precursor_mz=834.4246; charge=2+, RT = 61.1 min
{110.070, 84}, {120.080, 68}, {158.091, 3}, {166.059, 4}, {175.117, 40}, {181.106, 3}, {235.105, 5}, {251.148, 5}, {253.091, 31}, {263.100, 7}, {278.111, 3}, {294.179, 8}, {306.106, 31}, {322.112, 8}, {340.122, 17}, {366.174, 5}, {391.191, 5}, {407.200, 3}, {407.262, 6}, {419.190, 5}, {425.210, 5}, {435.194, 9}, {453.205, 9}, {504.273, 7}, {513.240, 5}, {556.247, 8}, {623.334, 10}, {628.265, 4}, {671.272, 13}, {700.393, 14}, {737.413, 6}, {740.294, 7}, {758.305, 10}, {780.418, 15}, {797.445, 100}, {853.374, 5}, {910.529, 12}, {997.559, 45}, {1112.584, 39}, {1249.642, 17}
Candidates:
1) (+43.01)-DFIHDSLPPVLTDR (confident)
Mods: carbamylation on the N-terminus | Elemental formula: C74H114N20O24 | Calculated mass: 1666.8315 Da | Mass error: +1.9 ppm | Protein match: Ribosomal oxygenase 1 (RIOX1, Q9H6W3) | Protein positions: 504-517 | Protein's organism: Homo sapiens
Ion assignments: 110.070 imm H, 120.080 imm F, 158.091 y1-17, 175.117 y1, 251.148 int IH, 253.091 int HD, 278.111 a2, 294.179 int PPV, 306.106 b2, 322.112 int HDS-18, 340.122 int HDS, 366.174 int IHD, 391.191 y3, 407.262 int LPPV, 419.190 b3, 453.205 int IHDS, 504.273 y4, 513.240 int FIHD, 556.247 b4, 623.334 int PPVLTD, 671.272 b5, 700.393 y6, 740.294 b6-18, 758.305 b6, 780.418 y7-17, 797.445 y7, 853.374 b7-18, 910.529 y8, 997.559 y9, 1112.584 y10, 1249.642 y11

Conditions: This sample is of Homo sapiens origin. Sample conditions: clinical group: histologically normal; time: adult; material: CD4+ T cells; extract: basic reversed-phase peptide fractionation; method: basic reversed-phase fractionation, LTQ Orbitrap Velos; fraction: 11. Protease for the digest: trypsin. Dissociation method: HCD.